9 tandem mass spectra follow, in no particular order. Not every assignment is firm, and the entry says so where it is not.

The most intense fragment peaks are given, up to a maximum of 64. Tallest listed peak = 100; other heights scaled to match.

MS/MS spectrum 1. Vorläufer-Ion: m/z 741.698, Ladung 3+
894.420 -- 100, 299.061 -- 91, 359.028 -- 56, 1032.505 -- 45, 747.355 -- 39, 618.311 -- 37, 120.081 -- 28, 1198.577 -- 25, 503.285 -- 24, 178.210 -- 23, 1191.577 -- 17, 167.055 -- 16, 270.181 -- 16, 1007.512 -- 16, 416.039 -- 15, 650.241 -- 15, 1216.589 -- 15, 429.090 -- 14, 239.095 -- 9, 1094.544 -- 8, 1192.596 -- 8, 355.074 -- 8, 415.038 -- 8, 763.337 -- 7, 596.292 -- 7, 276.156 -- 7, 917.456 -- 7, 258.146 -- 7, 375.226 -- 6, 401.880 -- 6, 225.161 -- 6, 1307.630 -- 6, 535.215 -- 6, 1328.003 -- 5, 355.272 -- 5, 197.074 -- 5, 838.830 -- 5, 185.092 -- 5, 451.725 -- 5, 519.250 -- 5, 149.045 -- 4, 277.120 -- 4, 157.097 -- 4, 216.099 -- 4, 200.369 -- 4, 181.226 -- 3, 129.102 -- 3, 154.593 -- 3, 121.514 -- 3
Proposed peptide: VGIIGGSGFEDPSLFEN(deam)QVEK (98%)
Modified residues: deamidation on N17; Intensity explained: 54%; Bond coverage: 11 of 20; Precursor neutral mass: 2222.072 Da
Fragment annotation:
894.420 -- 100 <y7>, 299.061 -- 91 <?>, 359.028 -- 56 <?>, 1032.505 -- 45 <b11>, 747.355 -- 39 <y6>, 618.311 -- 37 <y5>, 120.081 -- 28 <imm(F)>, 1198.577 -- 25 <b13-H2O>, 503.285 -- 24 <y4>, 178.210 -- 23 <?>, 1191.577 -- 17 <y10>, 167.055 -- 16 <?>, 270.181 -- 16 <b3>, 1007.512 -- 16 <y8>, 416.039 -- 15 <?>, 650.241 -- 15 <?>, 1216.589 -- 15 <b13>, 429.090 -- 14 <?>, 239.095 -- 9 <?>, 1094.544 -- 8 <y9>, 1192.596 -- 8 <?>, 355.074 -- 8 <?>, 415.038 -- 8 <?>, 763.337 -- 7 <?>, 596.292 -- 7 <y10(2+)>, 276.156 -- 7 <y2>, 917.456 -- 7 <?>, 258.146 -- 7 <y2-H2O>, 375.226 -- 6 <y3>, 401.880 -- 6 <?>, 225.161 -- 6 <?>, 1307.630 -- 6 <?>, 535.215 -- 6 <?>, 1328.003 -- 5 <?>, 355.272 -- 5 <?>, 197.074 -- 5 <?>, 838.830 -- 5 <?>, 185.092 -- 5 <int. PS>, 451.725 -- 5 <?>, 519.250 -- 5 <?>, 149.045 -- 4 <?>, 277.120 -- 4 <int. FE>, 157.097 -- 4 <b2>, 216.099 -- 4 <?>, 200.369 -- 4 <?>, 181.226 -- 3 <?>, 129.102 -- 3 <a2>, 154.593 -- 3 <?>, 121.514 -- 3 <?>

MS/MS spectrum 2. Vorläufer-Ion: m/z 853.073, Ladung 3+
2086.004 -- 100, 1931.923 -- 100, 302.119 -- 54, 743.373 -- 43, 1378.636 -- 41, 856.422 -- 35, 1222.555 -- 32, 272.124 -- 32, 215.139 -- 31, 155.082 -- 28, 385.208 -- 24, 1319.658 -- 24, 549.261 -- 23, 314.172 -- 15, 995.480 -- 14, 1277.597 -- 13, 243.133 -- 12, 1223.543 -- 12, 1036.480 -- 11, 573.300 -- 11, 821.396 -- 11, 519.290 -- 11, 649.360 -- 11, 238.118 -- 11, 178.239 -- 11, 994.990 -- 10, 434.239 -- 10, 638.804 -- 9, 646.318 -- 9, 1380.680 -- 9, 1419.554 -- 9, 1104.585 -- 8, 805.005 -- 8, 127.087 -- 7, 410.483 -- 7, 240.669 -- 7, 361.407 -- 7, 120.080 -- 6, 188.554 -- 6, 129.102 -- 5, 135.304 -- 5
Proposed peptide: ELAIGESYSDIGVADSQGDTTDGKK picked at isotope +1 (90%)
Modified residues: none; Intensity explained: 20%; Bond coverage: 7 of 24; Precursor neutral mass: 2556.197 Da (M+1 peak)
Fragment annotation:
2086.004 -- 100 <?>, 1931.923 -- 100 <?>, 302.119 -- 54 <?>, 743.373 -- 43 <?>, 1378.636 -- 41 <y14>, 856.422 -- 35 <?>, 1222.555 -- 32 <y12>, 272.124 -- 32 <?>, 215.139 -- 31 <a2>, 155.082 -- 28 <?>, 385.208 -- 24 <?>, 1319.658 -- 24 <?>, 549.261 -- 23 <?>, 314.172 -- 15 <b3>, 995.480 -- 14 <?>, 1277.597 -- 13 <?>, 243.133 -- 12 <b2>, 1223.543 -- 12 <?>, 1036.480 -- 11 <y10>, 573.300 -- 11 <?>, 821.396 -- 11 <y8>, 519.290 -- 11 <?>, 649.360 -- 11 <y6>, 238.118 -- 11 <?>, 178.239 -- 11 <?>, 994.990 -- 10 <?>, 434.239 -- 10 <?>, 638.804 -- 9 <?>, 646.318 -- 9 <?>, 1380.680 -- 9 <?>, 1419.554 -- 9 <?>, 1104.585 -- 8 <?>, 805.005 -- 8 <?>, 127.087 -- 7 <?>, 410.483 -- 7 <?>, 240.669 -- 7 <?>, 361.407 -- 7 <?>, 120.080 -- 6 <?>, 188.554 -- 6 <?>, 129.102 -- 5 <y1-H2O>, 135.304 -- 5 <?>

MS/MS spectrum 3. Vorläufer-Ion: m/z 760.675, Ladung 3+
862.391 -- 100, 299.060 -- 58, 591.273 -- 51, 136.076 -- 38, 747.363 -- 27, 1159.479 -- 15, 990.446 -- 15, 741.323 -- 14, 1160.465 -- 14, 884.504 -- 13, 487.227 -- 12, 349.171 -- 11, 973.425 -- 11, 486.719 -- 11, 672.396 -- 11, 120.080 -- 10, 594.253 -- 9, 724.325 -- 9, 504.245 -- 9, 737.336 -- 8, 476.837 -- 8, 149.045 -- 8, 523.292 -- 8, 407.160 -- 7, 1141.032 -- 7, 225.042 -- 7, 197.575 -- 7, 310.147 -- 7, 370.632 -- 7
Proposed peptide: FPSDFFYEGSLQN(deam)GVSAEER (90%)
Modified residues: deamidation on N13; Intensity explained: 61%; Bond coverage: 7 of 19; Precursor neutral mass: 2279.003 Da
Fragment annotation:
862.391 -- 100 <y8>, 299.060 -- 58 <?>, 591.273 -- 51 <y5>, 136.076 -- 38 <imm(Y)>, 747.363 -- 27 <y7>, 1159.479 -- 15 <b10-H2O>, 990.446 -- 15 <y9>, 741.323 -- 14 <b6>, 1160.465 -- 14 <?>, 884.504 -- 13 <?>, 487.227 -- 12 <?>, 349.171 -- 11 <?>, 973.425 -- 11 <y9-NH3>, 486.719 -- 11 <y9-H2O(2+)>, 672.396 -- 11 <?>, 120.080 -- 10 <imm(F)>, 594.253 -- 9 <b5>, 724.325 -- 9 <?>, 504.245 -- 9 <y4>, 737.336 -- 8 <?>, 476.837 -- 8 <?>, 149.045 -- 8 <?>, 523.292 -- 8 <?>, 407.160 -- 7 <?>, 1141.032 -- 7 <?>, 225.042 -- 7 <?>, 197.575 -- 7 <?>, 310.147 -- 7 <?>, 370.632 -- 7 <?>

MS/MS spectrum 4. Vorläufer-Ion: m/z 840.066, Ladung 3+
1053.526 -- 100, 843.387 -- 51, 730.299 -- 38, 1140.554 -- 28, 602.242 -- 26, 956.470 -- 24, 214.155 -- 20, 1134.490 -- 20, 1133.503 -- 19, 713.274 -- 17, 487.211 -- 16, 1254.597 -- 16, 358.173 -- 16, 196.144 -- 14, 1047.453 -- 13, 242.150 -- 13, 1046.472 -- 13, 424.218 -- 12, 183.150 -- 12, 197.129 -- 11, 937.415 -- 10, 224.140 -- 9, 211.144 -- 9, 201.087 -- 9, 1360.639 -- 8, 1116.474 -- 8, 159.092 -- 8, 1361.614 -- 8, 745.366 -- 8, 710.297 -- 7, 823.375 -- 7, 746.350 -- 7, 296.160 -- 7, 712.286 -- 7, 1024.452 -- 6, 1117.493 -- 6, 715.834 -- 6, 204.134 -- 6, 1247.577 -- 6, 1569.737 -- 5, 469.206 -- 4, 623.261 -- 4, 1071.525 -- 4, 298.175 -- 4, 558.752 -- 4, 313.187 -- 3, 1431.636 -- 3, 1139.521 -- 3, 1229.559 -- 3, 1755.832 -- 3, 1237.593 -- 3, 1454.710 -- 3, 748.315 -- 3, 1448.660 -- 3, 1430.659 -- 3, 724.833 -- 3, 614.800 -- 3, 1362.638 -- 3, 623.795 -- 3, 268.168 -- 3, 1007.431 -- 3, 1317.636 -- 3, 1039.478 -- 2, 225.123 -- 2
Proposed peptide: unknown
Precursor neutral mass: 2517.176 Da

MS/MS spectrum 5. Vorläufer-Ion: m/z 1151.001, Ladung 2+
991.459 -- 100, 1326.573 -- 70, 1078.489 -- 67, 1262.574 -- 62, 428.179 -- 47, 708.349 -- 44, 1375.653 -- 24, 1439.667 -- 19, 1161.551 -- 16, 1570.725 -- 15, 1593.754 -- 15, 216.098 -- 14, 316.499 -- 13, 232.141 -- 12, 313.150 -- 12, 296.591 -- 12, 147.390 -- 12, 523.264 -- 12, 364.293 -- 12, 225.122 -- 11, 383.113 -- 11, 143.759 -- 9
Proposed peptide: SQPTNDSMLTM(ox)SPADANYQGR picked at isotope +1 (99%)
Modified residues: oxidation on M11; Intensity explained: 82%; Bond coverage: 10 of 20; Precursor neutral mass: 2299.987 Da (M+1 peak)
Fragment annotation:
991.459 -- 100 <y9>, 1326.573 -- 70 <y12>, 1078.489 -- 67 <y10>, 1262.574 -- 62 <y12-CH4SO>, 428.179 -- 47 <int. PTND>, 708.349 -- 44 <y6>, 1375.653 -- 24 <y13-CH4SO>, 1439.667 -- 19 <y13>, 1161.551 -- 16 <?>, 1570.725 -- 15 <y14>, 1593.754 -- 15 <?>, 216.098 -- 14 <b2>, 316.499 -- 13 <?>, 232.141 -- 12 <y2>, 313.150 -- 12 <b3>, 296.591 -- 12 <?>, 147.390 -- 12 <?>, 523.264 -- 12 <y4>, 364.293 -- 12 <?>, 225.122 -- 11 <?>, 383.113 -- 11 <?>, 143.759 -- 9 <?>

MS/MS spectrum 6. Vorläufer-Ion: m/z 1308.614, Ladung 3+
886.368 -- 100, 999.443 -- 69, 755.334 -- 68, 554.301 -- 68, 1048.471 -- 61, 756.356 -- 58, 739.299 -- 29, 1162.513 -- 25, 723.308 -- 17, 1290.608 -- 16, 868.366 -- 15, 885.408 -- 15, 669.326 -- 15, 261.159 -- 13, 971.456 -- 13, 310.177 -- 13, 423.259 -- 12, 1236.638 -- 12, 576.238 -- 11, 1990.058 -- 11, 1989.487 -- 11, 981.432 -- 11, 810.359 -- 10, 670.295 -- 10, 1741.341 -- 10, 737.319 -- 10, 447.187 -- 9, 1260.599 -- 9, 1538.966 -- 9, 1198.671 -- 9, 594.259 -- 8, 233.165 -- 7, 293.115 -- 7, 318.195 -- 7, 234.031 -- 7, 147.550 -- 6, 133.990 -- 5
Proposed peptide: MTNEPPTGLQHNLN(deam)RSYISEPVKETEFYEGC(cam)PGK (15%) or MTN(deam)EPPTGLQHNLNRSYISEPVKETEFYEGC(cam)PGK (15%) or MTNEPPTGLQHN(deam)LNRSYISEPVKETEFYEGC(cam)PGK (15%) or MTNEPPTGLQHNLNRSYISEPVKETEFYEGC(cam)PGK picked at isotope +1 (5%)
Precursor neutral mass: 3922.820 Da
Fragment annotation (top candidate):
886.368 -- 100 <?>, 999.443 -- 69 <?>, 755.334 -- 68 <?>, 554.301 -- 68 <?>, 1048.471 -- 61 <?>, 756.356 -- 58 <?>, 739.299 -- 29 <?>, 1162.513 -- 25 <?>, 723.308 -- 17 <?>, 1290.608 -- 16 <?>, 868.366 -- 15 <?>, 885.408 -- 15 <y15(2+)>, 669.326 -- 15 <?>, 261.159 -- 13 <?>, 971.456 -- 13 <?>, 310.177 -- 13 <?>, 423.259 -- 12 <?>, 1236.638 -- 12 <?>, 576.238 -- 11 <?>, 1990.058 -- 11 <?>, 1989.487 -- 11 <?>, 981.432 -- 11 <?>, 810.359 -- 10 <y7>, 670.295 -- 10 <b6>, 1741.341 -- 10 <?>, 737.319 -- 10 <?>, 447.187 -- 9 <?>, 1260.599 -- 9 <?>, 1538.966 -- 9 <?>, 1198.671 -- 9 <?>, 594.259 -- 8 <y10(2+)>, 233.165 -- 7 <?>, 293.115 -- 7 <?>, 318.195 -- 7 <?>, 234.031 -- 7 <?>, 147.550 -- 6 <?>, 133.990 -- 5 <?>

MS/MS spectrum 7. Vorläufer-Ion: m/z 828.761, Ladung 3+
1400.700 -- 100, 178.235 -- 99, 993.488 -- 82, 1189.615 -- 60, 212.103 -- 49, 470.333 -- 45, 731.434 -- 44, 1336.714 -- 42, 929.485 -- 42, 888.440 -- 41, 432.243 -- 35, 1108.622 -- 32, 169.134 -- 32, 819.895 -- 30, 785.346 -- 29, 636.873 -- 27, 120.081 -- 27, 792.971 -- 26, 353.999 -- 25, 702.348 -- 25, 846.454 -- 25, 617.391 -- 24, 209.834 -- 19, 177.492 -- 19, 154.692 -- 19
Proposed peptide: VSPIETFNPVPNPVM(ox)N(deam)SLVSPTK (90%)
Modified residues: oxidation on M15 and deamidation on N16; Intensity explained: 57%; Bond coverage: 8 of 22; Precursor neutral mass: 2483.261 Da
Fragment annotation:
1400.700 -- 100 <y13>, 178.235 -- 99 <?>, 993.488 -- 82 <y9>, 1189.615 -- 60 <y11>, 212.103 -- 49 <int. NP>, 470.333 -- 45 <?>, 731.434 -- 44 <y7>, 1336.714 -- 42 <y13-CH4SO>, 929.485 -- 42 <y17(2+)>, 888.440 -- 41 <b8>, 432.243 -- 35 <y4>, 1108.622 -- 32 <?>, 169.134 -- 32 <?>, 819.895 -- 30 <?>, 785.346 -- 29 <?>, 636.873 -- 27 <?>, 120.081 -- 27 <imm(F)>, 792.971 -- 26 <?>, 353.999 -- 25 <?>, 702.348 -- 25 <int. PIETFN>, 846.454 -- 25 <y8>, 617.391 -- 24 <?>, 209.834 -- 19 <?>, 177.492 -- 19 <?>, 154.692 -- 19 <?>

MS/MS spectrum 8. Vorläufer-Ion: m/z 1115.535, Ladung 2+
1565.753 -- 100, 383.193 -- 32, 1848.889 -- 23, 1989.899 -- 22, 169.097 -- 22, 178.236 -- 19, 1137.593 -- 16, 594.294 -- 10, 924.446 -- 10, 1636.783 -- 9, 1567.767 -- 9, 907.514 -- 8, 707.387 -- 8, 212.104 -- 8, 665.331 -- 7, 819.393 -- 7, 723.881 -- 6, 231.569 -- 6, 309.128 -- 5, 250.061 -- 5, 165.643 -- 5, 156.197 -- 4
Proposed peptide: PAVDPNAPDTDTESILQGSFR (90%)
Modified residues: none; Intensity explained: 68%; Bond coverage: 8 of 20; Precursor neutral mass: 2229.055 Da
Fragment annotation:
1565.753 -- 100 <y14>, 383.193 -- 32 <b4>, 1848.889 -- 23 <?>, 1989.899 -- 22 <?>, 169.097 -- 22 <b2>, 178.236 -- 19 <?>, 1137.593 -- 16 <y10>, 594.294 -- 10 <b6>, 924.446 -- 10 <y17(2+)>, 1636.783 -- 9 <b16>, 1567.767 -- 9 <?>, 907.514 -- 8 <y8>, 707.387 -- 8 <y6>, 212.104 -- 8 <int. PN>, 665.331 -- 7 <b7>, 819.393 -- 7 <?>, 723.881 -- 6 <?>, 231.569 -- 6 <?>, 309.128 -- 5 <?>, 250.061 -- 5 <?>, 165.643 -- 5 <?>, 156.197 -- 4 <?>

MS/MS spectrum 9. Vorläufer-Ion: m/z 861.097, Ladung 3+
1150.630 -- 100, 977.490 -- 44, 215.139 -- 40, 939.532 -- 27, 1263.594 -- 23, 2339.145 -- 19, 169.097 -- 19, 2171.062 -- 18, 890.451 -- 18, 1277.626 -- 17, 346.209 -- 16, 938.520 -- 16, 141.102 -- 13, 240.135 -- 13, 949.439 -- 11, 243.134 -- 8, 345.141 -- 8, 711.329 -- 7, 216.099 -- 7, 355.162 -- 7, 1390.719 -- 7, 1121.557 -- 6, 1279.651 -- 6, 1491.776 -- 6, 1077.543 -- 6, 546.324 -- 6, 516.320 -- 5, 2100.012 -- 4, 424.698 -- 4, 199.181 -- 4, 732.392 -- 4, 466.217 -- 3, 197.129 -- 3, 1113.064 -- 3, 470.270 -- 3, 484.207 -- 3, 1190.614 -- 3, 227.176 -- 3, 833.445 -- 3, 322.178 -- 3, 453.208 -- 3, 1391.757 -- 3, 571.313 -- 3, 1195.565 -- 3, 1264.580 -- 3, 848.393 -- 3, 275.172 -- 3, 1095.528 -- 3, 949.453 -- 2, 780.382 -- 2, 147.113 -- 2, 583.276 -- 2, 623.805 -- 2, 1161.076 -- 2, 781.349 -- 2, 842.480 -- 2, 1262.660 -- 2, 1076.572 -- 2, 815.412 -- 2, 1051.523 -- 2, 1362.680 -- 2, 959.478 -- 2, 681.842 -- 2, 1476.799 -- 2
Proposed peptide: EIPAAN(deam)EVQHTLSNVSGTADSIAQK (90%) or EIPAANEVQ(deam)HTLSNVSGTADSIAQK (5%)
Modified residues: deamidation on N6; Intensity explained: 52%; Bond coverage: 17 of 24; Precursor neutral mass: 2580.269 Da
Fragment annotation (top candidate):
1150.630 -- 100 <?>, 977.490 -- 44 <y10>, 215.139 -- 40 <a2>, 939.532 -- 27 <?>, 1263.594 -- 23 <?>, 2339.145 -- 19 <y23>, 169.097 -- 19 <int. PA>, 2171.062 -- 18 <y21>, 890.451 -- 18 <y9>, 1277.626 -- 17 <y13>, 346.209 -- 16 <y3>, 938.520 -- 16 <?>, 141.102 -- 13 <int. PA-CO>, 240.135 -- 13 <int. PAA>, 949.439 -- 11 <?>, 243.134 -- 8 <b2>, 345.141 -- 8 <int. GTAD>, 711.329 -- 7 <?>, 216.099 -- 7 <?>, 355.162 -- 7 <int. PAAN(deam)>, 1390.719 -- 7 <y14>, 1121.557 -- 6 <y22(2+)>, 1279.651 -- 6 <?>, 1491.776 -- 6 <y15>, 1077.543 -- 6 <?>, 546.324 -- 6 <y5>, 516.320 -- 5 <?>, 2100.012 -- 4 <y20>, 424.698 -- 4 <?>, 199.181 -- 4 <?>, 732.392 -- 4 <y7>, 466.217 -- 3 <?>, 197.129 -- 3 <?>, 1113.064 -- 3 <?>, 470.270 -- 3 <?>, 484.207 -- 3 <int. PAAN(deam)E>, 1190.614 -- 3 <y12>, 227.176 -- 3 <?>, 833.445 -- 3 <y8>, 322.178 -- 3 <b3-H2O>, 453.208 -- 3 <?>, 1391.757 -- 3 <?>, 571.313 -- 3 <?>, 1195.565 -- 3 <?>, 1264.580 -- 3 <?>, 848.393 -- 3 <?>, 275.172 -- 3 <y2>, 1095.528 -- 3 <?>, 949.453 -- 2 <?>, 780.382 -- 2 <?>, 147.113 -- 2 <y1>, 583.276 -- 2 <int. PAAN(deam)EV>, 623.805 -- 2 <?>, 1161.076 -- 2 <y23-H2O(2+)>, 781.349 -- 2 <?>, 842.480 -- 2 <?>, 1262.660 -- 2 <?>, 1076.572 -- 2 <y11>, 815.412 -- 2 <?>, 1051.523 -- 2 <?>, 1362.680 -- 2 <?>, 959.478 -- 2 <y10-H2O>, 681.842 -- 2 <?>, 1476.799 -- 2 <?>

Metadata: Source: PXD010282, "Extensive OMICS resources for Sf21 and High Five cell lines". Species listed for the study: Spodoptera frugiperda and Trichoplusia ni. The sample was digested using trypsin. Processing: isotope clusters collapsed and converted to charge 1; other peaks left as measured.